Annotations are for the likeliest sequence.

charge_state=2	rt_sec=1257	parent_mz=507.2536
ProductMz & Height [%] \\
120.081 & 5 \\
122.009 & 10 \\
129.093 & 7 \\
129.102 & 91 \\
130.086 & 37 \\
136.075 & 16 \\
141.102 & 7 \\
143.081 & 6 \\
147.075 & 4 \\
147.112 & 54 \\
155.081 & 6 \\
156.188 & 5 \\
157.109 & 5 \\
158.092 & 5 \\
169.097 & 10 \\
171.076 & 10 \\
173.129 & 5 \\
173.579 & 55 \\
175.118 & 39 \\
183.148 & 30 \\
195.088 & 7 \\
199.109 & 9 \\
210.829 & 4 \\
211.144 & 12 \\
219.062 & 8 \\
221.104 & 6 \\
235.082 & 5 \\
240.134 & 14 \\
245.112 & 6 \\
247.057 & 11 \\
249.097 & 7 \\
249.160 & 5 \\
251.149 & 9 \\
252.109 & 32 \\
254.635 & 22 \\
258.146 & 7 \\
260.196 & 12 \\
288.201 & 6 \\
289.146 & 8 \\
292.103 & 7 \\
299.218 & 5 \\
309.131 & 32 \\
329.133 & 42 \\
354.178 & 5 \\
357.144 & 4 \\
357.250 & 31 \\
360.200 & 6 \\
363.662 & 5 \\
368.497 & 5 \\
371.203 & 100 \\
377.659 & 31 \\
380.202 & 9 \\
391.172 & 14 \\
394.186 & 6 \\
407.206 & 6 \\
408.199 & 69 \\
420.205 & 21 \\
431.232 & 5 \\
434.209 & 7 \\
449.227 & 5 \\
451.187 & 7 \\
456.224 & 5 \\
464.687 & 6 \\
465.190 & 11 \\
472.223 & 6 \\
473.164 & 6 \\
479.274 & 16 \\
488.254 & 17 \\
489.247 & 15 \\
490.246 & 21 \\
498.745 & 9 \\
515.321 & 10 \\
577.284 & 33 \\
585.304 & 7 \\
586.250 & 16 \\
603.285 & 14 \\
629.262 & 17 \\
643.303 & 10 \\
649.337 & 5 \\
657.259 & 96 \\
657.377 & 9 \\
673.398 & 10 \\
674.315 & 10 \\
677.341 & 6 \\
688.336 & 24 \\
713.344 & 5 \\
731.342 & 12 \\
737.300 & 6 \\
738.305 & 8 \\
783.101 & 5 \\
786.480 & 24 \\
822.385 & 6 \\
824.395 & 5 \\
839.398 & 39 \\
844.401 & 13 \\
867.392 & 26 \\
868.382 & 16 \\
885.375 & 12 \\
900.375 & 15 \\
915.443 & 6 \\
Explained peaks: y1 +K 147.112, y2 +I 260.196, y3 +P 357.250, y5 +HC[Methylthio] 643.303, b3 +RVD 371.203, b4^2+ +H 254.635, b5 +C[Methylthio] 657.259, b5^2+ 329.133, b6^2+ +P 377.659, b7 +I 867.392, y1-H2O 129.102, y1-NH3 130.086, y4-NH3^2+ 245.112, y7-H2O 839.398, b3-NH3 354.178, b4-H2O 490.246, a5 629.262, prec-NH3^2+ 498.745
Proposed peptide: RVDHC[Methylthio]PIK (confidence 95%)
Molecular formula: C42H72N14O11S2
Monoisotopic mass: 1012.4946 Da
Precursor error: -2.0 ppm
Intensity explained: 41%
Organism: Mus musculus
Observed mass: 1012.493 Da

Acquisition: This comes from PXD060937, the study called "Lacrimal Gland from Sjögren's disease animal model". The sample comes from Mus musculus. Recorded for this sample: material: lacrimal gland; strain: BALB/c; health: healthy control; time: 38 weeks of age; extract: urea lysate, S-Trap tryptic digest. Digestion: trypsin. Peptides were fragmented with HCD and the spectra were recorded on Orbitrap Fusion ETD.